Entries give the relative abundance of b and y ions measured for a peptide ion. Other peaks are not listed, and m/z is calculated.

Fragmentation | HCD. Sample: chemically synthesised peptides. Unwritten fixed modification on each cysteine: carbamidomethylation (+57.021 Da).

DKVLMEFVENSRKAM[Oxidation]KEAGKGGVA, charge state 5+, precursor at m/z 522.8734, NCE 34
189.1234 77 y2
216.1343 36 y5^2
244.1292 306 b2
280.1635 58 y7^2
343.1976 382 b3
344.6848 42 y8^2
358.6860 41 b6^2
408.7323 40 y9^2
440.2469 37 y13^3
456.2816 904 b4
481.7544 64 b8^2
482.2500 95 y10^2
488.2827 65 y6
507.2718 240 y15^3
517.7686 83 y11^2
550.2860 735 y16^3
559.3198 223 y7
583.3088 989 y17^3
587.3221 430 b5
632.3317 999 y18^3
675.3458 393 y19^3
688.3624 163 y8
703.3826 75 y14^2
716.3647 282 b6
719.0260 62 y20^3
760.4041 198 y15^2
824.9254 235 y16^2
863.4332 60 b7
874.4596 91 y17^2

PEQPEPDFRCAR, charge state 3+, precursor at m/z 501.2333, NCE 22
227.1026 248 b2
355.1818 918 y5^2
461.2216 205 y7^2
525.7429 11 y8^2
574.2693 999 y9^2
581.2566 56 b5
638.2986 568 y10^2
702.8199 267 y11^2
709.3563 5 y5
793.3363 235 b7

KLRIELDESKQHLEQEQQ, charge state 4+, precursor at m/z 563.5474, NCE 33
147.0764 999 y1
171.1287 6 b4^3
242.1863 35 b2
275.1350 88 y2
320.7107 57 b5^2
377.2527 97 b6^2
398.2874 41 b3
434.7662 315 b7^2
493.2756 140 b12^3
499.2875 253 b8^2
511.3715 12 b4
530.9703 234 b13^3
542.8035 89 b9^2
573.9844 449 b14^3
606.8510 71 b10^2
616.6707 662 b15^3
640.4141 69 b5
659.6848 609 b16^3
670.8802 38 b11^2
702.3710 162 b17^3
739.4097 198 b12^2
753.4981 39 b6
795.9517 220 b13^2
860.4730 275 b14^2
868.5251 142 b7
924.5023 119 b15^2
989.0236 122 b16^2
997.5677 84 b8
1084.5997 28 b9

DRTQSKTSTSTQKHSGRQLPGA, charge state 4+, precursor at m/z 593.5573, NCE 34
147.0764 141 y2
244.1292 999 y3
357.2133 64 y4
358.6879 94 b6^2
373.1830 41 b3
409.2118 497 b7^2
461.7463 778 y9^2
501.2416 380 b4
503.2516 37 b9^2
518.9376 59 y15^3
525.7938 169 y10^2
529.6009 224 b14^3
552.6202 141 y16^3
558.6116 185 b15^3
588.2736 743 b5
595.3185 62 y17^3
629.6524 46 b17^3
640.3469 153 y12^2
661.3207 146 b12^2
683.8629 294 y13^2
698.3944 279 y7
700.6979 395 y20^3
710.0333 711 b19^3
716.3686 727 b6
725.3682 543 b13^2
734.3868 427 y14^2
761.3914 141 b21^3
777.9028 837 y15^2
785.4265 720 y8
828.4266 882 y16^2
922.4854 364 y9

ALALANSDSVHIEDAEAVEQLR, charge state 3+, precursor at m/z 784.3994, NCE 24
175.1190 82 y1
185.1284 612 b2
256.1656 863 b3
288.2030 81 y2
369.2496 204 b4
416.2616 33 y3
440.2867 105 b5
540.2776 21 b11^2
545.3042 91 y4
644.3726 59 y5
705.3546 64 y12^2
715.4097 82 y6
718.8544 41 b14^2
754.8888 128 y13^2
798.4048 92 y14^2
844.4523 39 y7
855.9183 65 y15^2
899.4343 214 y16^2
915.4894 36 y8
956.4557 611 y17^2
991.9743 999 y18^2
1030.5164 43 y9
1048.5164 414 y19^2
1084.0349 435 y20^2
1159.5590 81 y10
1272.6431 36 y11
1409.7019 48 y12

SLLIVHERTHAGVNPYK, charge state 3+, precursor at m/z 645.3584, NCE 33
147.1128 762 y1
201.1234 999 b2
310.1761 144 y2
314.2074 754 b3
407.2289 694 y3
427.2915 132 b4
521.2719 154 y4
571.8069 104 y10^2
593.8382 171 b10^2
657.8675 82 b12^2
677.3617 115 y6
704.8577 755 y12^2
748.3988 137 y7
754.3918 920 y13^2
764.4232 726 b14^2
810.9339 738 y14^2
812.9495 100 b15^2
867.4759 606 y15^2